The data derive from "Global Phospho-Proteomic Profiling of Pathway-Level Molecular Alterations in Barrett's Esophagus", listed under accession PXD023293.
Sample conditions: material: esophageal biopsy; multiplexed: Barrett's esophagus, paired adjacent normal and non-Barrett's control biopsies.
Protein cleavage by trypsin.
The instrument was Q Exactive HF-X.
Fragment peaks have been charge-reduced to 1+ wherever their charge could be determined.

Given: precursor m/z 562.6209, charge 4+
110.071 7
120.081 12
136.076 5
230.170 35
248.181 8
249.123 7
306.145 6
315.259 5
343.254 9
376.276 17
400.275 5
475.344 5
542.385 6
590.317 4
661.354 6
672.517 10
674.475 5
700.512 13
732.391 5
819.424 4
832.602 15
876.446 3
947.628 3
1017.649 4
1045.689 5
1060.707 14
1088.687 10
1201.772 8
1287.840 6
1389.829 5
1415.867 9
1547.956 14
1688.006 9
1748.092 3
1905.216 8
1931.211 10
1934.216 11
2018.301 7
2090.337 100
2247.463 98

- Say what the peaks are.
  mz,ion
376.276,y_1
475.344,y_2
832.602,y_3
947.628,y_4
1287.840,y_8
1547.956,y_10
1905.216,y_11
343.254,b_1
700.512,b_2
1017.649,b_5
1088.687,b_6
1201.772,b_7
1415.867,b_9
315.259,a_1
672.517,a_2
2247.463,parent
136.076,immonium Y
230.170,cleaved tag

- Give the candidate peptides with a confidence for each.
  * (+229.16)-LK(+229.16)PYGALVDK(+229.16)VK(+229.16) - high, 99%

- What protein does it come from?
  Collagen alpha-1(VI) chain (COL6A1, P12109), residues 52 to 63.